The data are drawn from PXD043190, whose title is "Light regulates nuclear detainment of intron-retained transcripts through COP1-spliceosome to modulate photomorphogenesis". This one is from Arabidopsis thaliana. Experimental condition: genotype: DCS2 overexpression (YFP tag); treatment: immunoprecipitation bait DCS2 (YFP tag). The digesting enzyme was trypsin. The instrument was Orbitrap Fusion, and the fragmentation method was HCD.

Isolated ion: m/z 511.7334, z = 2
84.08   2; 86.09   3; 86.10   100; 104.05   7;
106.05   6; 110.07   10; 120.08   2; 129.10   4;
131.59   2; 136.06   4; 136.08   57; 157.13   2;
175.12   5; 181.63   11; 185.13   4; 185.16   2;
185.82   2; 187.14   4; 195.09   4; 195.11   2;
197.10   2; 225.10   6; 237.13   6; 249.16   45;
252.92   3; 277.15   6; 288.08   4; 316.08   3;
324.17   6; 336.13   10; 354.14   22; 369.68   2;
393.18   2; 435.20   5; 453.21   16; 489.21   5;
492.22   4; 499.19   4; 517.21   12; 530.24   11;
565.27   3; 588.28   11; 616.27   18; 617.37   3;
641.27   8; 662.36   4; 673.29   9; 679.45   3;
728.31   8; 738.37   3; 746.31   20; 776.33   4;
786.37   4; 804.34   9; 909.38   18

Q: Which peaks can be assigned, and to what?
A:
mz,ion
106.05,y1
393.18,y4
530.24,y5
746.31,y7
909.38,y8
277.15,b2
786.37,b7
249.16,a2
197.10,int SH-CO
225.10,int SH
237.13,int HV
324.17,int SHV
336.13,int ESH-H2O
354.14,int ESH
453.21,int ESHV
517.21,int YESH
86.10,imm L/I
104.05,imm M
110.07,imm H
136.08,imm Y

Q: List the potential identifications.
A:
* IYESHVGMS 99%

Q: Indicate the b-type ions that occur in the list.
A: b2 and b7.